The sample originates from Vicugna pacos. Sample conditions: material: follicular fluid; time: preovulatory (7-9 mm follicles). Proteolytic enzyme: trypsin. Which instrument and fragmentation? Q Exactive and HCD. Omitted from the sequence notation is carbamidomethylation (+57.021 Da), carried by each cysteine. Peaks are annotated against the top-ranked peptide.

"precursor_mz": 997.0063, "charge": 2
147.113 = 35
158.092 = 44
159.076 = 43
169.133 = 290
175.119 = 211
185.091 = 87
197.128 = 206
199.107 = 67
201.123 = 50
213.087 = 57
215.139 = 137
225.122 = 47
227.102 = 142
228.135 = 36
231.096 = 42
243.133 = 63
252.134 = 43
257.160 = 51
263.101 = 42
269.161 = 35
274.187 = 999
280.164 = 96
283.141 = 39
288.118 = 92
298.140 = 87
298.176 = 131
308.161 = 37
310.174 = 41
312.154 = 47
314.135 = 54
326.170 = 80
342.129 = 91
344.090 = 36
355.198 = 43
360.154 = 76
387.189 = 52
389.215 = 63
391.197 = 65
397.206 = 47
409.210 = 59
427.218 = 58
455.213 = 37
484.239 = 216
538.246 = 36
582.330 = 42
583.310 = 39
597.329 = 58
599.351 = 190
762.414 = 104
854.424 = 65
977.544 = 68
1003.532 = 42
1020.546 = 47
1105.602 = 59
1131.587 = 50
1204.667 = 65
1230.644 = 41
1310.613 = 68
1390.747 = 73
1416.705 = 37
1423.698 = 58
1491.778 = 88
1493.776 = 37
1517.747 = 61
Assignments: none
Ranked matches: no peptide assigned
Measured neutral mass: 1991.998 Da